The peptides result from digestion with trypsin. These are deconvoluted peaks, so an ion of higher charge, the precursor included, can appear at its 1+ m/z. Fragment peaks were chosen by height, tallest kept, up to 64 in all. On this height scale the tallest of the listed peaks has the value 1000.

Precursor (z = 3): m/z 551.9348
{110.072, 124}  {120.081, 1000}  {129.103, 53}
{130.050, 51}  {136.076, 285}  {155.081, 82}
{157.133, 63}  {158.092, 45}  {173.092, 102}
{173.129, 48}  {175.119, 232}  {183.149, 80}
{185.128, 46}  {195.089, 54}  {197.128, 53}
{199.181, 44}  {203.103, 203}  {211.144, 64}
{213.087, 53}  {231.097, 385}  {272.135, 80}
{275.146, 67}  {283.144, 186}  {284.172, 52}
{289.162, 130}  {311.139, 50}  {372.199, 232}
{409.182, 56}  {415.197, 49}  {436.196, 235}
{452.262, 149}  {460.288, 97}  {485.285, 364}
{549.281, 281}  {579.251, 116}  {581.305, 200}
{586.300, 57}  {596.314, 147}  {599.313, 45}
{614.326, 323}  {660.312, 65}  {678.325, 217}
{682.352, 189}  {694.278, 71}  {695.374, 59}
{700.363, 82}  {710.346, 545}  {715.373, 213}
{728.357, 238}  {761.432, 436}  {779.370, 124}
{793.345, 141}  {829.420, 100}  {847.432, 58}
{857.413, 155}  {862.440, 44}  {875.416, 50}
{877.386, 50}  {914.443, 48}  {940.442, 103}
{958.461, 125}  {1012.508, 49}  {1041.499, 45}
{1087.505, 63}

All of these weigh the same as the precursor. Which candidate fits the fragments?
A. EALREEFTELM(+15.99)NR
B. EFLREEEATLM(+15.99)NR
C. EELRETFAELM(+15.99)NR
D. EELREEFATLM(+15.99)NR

EALREEFTELM(+15.99)NR, listed as A. Matched b and y ion counts: 10 for A, 5 for B, 6 for C and 5 for D.

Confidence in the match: secure, 99%
Marked peaks: 120.081 = imm. F, 157.133 = internal AL-CO, 158.092 = y1-NH3, 173.092 = a2, 175.119 = y1, 185.128 = internal AL, 203.103 = internal TE-CO, 213.087 = internal TE-H2O, 231.097 = internal TE, 272.135 = y2-NH3, 275.146 = y4 2+, 289.162 = y2, 372.199 = y3-CH4SO, 415.197 = internal REE, 436.196 = y3, 452.262 = b4-H2O, 485.285 = y4-CH4SO, 549.281 = y4, 581.305 = b5-H2O, 599.313 = b5, 614.326 = y5-CH4SO, 660.312 = y5-H2O, 678.325 = y5, 700.363 = a6, 710.346 = b6-H2O, 715.373 = y6-CH4SO, 728.357 = b6, 779.370 = y6, 847.432 = a7, 857.413 = b7-H2O, 862.440 = y7-CH4SO, 875.416 = b7, 958.461 = b8-H2O, 1087.505 = b9-H2O